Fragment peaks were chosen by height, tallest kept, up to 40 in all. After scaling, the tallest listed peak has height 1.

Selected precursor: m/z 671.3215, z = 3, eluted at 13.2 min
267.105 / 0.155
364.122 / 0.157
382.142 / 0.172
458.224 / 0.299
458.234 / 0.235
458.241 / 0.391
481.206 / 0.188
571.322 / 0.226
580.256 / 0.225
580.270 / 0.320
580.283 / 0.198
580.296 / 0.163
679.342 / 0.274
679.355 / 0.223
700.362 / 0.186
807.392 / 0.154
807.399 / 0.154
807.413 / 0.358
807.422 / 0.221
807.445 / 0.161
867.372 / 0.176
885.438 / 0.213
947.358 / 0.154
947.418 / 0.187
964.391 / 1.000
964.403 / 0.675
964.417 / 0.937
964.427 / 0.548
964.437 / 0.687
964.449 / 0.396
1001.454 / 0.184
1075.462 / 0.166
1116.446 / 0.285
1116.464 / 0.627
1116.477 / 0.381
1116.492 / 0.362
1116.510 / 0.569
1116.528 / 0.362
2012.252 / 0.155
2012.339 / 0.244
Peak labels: 867.372 is y7+; 964.417 is y8+; 267.105 is b2+; 382.142 is b3+; 481.206 is b4+; 580.270 is b5+; 679.342 is b6+; 807.399 is b7+; 947.358 is y8-NH3+; 1075.462 is y9-NH3+; 364.122 is b3-H2O+
First choice: EHDVVVQLQPNGERDYN
Est. probability: 99%
Mods: none; Precursor error: +1.6 ppm; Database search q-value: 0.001; Protein match: E3 ubiquitin-protein ligase RNF13 (RNF13, O43567); Position in protein: 360-376; Neutral mass: 2010.943 Da; Residues the ladder does not order: E1-H2, L8-Q9, N11-N17

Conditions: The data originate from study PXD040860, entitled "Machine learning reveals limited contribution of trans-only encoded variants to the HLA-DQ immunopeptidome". Sampled organism(s): Homo sapiens. Recorded for this sample: run type: fraction series; strain: IHW09031; material: HLA-homozygous B lymphoblastoid cells; medium: RPMI with 15% fetal bovine serum and sodium pyruvate; extract: HLA-DQ-bound peptides (SPVL3 antibody affinity eluate); fraction: RP-HPLC fraction 18. Was there a digestion step? No, the peptides were measured without protease treatment. The experiment used TripleTOF 5600 as its mass spectrometer.